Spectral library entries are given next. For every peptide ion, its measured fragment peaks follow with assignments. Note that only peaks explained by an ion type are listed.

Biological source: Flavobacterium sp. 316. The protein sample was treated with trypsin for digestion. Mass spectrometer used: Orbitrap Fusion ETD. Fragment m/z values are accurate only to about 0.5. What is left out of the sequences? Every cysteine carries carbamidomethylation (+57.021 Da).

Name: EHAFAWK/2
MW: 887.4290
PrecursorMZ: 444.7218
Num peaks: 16
129.22 669 y1-18
147.18 695 y1
159.16 999 Imm-W
239.17 112 a2
249.14 789 b2-18
267.12 447 b2
320.25 521 b3-18
333.28 355 y2
338.17 335 b3
380.36 131 y6^2+
404.27 191 y3
467.26 346 b4-18
538.26 99 b5-18
551.39 121 y4
556.23 118 b5
622.37 230 y5
Conf.: very high, 99%